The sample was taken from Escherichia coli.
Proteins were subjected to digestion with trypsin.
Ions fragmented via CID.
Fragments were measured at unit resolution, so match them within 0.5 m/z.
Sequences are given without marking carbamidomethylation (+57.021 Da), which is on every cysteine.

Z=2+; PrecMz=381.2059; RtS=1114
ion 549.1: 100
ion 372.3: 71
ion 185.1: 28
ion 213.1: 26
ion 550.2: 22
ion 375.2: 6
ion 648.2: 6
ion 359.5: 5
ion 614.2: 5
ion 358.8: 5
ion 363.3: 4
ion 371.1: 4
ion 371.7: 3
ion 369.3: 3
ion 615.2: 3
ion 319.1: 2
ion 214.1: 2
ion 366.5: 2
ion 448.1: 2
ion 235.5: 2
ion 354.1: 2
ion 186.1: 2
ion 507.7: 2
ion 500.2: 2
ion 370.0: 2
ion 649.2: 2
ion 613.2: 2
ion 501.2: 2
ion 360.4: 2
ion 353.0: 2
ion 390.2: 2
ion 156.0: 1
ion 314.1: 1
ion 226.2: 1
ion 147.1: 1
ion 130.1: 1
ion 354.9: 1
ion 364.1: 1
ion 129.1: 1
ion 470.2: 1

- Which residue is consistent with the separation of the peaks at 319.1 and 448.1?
  The gap equals 129.0 and corresponds to glutamate (E), which has a residue mass of 129.0.

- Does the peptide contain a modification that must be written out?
  Nope.

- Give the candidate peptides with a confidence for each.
  IVTEGDK (almost certain)

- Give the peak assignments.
  185.1 a2, 213.1 b2, 319.1 y3, 372.3 precursor-H2O(2+), 448.1 y4, 549.1 y5, 550.2 y5 13C, 648.2 y6, 649.2 y6 13C